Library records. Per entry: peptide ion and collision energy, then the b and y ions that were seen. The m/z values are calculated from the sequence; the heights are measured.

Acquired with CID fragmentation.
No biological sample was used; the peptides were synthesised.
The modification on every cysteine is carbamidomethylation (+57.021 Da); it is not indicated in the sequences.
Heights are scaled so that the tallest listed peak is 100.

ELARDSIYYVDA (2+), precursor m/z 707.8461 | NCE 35
205.082 2 y2
304.150 7 y3
467.214 20 y4
556.275 37 b9++
585.299 12 b5
605.809 77 b10++
630.277 36 y5
643.325 4 y11++
663.322 100 b11++
672.331 8 b6
785.415 29 b7
948.479 37 b8
1101.521 1 y9
1111.542 38 b9
1172.558 2 y10
1210.610 19 b10
1285.642 1 y11

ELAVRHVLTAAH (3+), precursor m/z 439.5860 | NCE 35
156.077 22 y1
227.114 4 y2
243.134 5 b2
256.645 2 y5++
285.174 1 b5++
298.151 4 y3
306.179 6 y6++
314.171 2 b3
353.703 7 b6++
374.709 4 y7++
399.199 33 y4
403.238 18 b7++
413.239 8 b4
452.759 14 y8++
459.780 10 b8++
502.293 20 y9++
510.303 3 b9++
512.283 49 y5
537.812 100 y10++
545.822 12 b10++
569.341 1 b5
581.341 25 b11++
594.354 6 y11++
611.351 8 y6
706.399 7 b6
748.410 1 y7

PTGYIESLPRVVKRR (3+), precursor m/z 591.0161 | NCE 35
175.119 3 y1
199.108 3 b2
256.129 2 b3
419.193 5 b4
455.806 5 y7++
459.315 1 y3
512.349 3 y8++
532.277 4 b5
555.865 12 y9++
557.798 2 b10++
558.383 5 y4
620.386 12 y10++
657.452 1 y5
661.319 2 b6
676.928 20 y11++
758.460 14 y12++
786.970 100 y13++
798.965 15 b14++
837.494 53 y14++

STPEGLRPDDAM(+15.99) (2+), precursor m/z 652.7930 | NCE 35
472.204 1 b5
558.753 100 y10++
564.197 14 y5
585.288 3 b6
609.277 2 y11++
720.298 7 y6
741.389 13 b7
833.382 2 y7
890.404 5 y8
1068.496 2 b10
1116.499 5 y10
1139.533 2 b11

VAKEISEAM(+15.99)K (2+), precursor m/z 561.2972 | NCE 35
294.148 3 y2
299.208 7 b3
365.185 13 y3
428.250 27 b4
476.244 100 y8++
494.228 7 y4
511.763 40 y9++
541.334 20 b5
581.260 35 y5
628.366 3 b6
694.344 45 y6
757.409 8 b7
823.387 57 y7
828.446 3 b8
951.482 10 y8
975.482 5 b9

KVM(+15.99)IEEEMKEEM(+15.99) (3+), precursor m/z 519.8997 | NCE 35
166.053 14 y1
228.171 2 b2
276.620 1 y4++
295.096 5 y2
309.170 12 b5++
342.141 13 y5++
373.691 12 b6++
375.206 13 b3
406.662 15 y6++
424.138 10 y3
438.213 26 b7++
471.183 13 y7++
488.290 58 b4
503.733 30 b8++
535.704 6 y8++
552.233 34 y4
567.780 8 b9++
592.247 8 y9++
617.333 31 b5
632.302 18 b10++
665.764 16 y10++
683.274 34 y5
696.823 100 b11++
715.298 14 y11++
746.375 21 b6
812.316 12 y6
875.418 23 b7
941.359 6 y7
1006.458 4 b8